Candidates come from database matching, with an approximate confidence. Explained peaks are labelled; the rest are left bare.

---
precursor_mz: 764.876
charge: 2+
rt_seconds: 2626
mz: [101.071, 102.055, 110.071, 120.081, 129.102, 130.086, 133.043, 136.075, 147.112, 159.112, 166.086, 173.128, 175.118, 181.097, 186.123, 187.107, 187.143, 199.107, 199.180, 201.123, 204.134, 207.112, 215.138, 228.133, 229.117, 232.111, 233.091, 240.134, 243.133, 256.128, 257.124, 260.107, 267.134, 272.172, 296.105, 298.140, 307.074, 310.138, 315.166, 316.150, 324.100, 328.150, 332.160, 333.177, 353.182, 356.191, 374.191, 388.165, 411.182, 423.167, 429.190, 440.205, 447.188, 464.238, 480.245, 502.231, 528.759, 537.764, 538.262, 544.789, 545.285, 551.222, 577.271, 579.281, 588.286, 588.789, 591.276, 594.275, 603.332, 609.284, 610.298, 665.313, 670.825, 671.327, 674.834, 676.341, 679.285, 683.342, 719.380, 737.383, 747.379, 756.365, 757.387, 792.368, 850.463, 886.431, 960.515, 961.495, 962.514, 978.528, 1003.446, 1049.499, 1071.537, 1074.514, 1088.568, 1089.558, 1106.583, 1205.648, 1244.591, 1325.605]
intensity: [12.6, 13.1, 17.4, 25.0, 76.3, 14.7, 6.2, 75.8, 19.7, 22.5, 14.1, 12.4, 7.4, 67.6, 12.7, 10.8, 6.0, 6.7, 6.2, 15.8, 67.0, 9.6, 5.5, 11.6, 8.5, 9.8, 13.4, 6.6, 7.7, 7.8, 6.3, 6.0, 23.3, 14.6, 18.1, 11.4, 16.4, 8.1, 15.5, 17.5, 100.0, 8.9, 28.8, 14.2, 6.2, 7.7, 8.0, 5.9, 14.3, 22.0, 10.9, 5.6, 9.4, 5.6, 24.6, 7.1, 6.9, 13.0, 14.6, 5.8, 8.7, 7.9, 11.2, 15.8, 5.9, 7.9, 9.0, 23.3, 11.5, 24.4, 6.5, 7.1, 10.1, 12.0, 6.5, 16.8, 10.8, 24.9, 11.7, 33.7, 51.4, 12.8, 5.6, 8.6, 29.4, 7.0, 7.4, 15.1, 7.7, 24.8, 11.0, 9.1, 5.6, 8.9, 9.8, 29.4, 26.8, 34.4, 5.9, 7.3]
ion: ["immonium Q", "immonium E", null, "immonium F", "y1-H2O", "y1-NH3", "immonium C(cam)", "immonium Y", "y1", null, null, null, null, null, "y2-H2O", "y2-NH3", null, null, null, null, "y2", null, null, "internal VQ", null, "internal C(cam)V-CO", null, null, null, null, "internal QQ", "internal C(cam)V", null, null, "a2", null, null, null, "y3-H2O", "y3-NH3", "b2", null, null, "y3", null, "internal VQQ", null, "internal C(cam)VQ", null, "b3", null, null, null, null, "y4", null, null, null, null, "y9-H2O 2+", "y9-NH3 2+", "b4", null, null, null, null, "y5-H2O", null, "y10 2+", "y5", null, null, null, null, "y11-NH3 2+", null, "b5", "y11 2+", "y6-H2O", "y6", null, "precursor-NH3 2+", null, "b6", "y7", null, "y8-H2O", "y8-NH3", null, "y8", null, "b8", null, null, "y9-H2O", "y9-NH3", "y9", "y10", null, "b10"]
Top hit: YC(cam)VQQLKEFEGK, very strong
Elemental formula: C68H105N17O21S | Calculated monoisotopic mass: 1527.7392 Da | Intensity explained: 59% | Bonds covered: 11 of 11 | Order not shown by the fragments: none

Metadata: The sample derives from Homo sapiens. Conditions of this sample: material: ejaculated spermatozoa. Fragmentation used: HCD.